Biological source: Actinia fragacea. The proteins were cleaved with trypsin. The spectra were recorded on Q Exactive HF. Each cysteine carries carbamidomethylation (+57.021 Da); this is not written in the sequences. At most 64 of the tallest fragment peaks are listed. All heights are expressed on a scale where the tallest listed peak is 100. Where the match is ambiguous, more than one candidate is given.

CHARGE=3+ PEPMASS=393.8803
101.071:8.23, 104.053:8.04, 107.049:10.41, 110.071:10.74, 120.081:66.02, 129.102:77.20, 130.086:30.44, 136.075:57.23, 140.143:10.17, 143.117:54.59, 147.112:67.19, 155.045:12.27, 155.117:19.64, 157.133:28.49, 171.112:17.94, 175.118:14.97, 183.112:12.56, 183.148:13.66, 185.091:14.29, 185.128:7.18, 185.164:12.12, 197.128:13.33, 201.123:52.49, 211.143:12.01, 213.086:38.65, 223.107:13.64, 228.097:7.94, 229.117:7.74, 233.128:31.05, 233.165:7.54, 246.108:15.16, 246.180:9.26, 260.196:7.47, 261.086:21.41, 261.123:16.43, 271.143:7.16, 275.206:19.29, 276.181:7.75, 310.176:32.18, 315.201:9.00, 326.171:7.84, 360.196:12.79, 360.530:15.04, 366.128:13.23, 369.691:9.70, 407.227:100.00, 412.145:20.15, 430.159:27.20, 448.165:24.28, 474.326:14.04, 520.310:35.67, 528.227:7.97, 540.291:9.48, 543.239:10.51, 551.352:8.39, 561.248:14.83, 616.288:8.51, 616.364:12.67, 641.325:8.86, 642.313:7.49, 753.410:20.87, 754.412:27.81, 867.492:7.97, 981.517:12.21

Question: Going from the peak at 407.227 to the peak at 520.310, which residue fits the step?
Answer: They sit 113.083 apart, and that matches leucine or isoleucine (L/I) (residue mass 113.084).

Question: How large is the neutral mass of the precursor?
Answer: The expression (m/z − 1.00728) × 3 evaluates to 1178.619 Da.

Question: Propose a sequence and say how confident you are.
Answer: SGTSDIVLPYK
Probability correct: 0.99

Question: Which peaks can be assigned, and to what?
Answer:
y3 407.23
y1-H2O 129.10
y1 147.11
immonium Y 136.08
y4 520.31
y2 310.18
y1-NH3 130.09
b5-H2O 430.16
b5 448.17
b3 246.11
b6 561.25
b6-H2O 543.24
b3-H2O 228.10
b7-H2O 642.31

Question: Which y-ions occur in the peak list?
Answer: y1, y2, y3 and y4.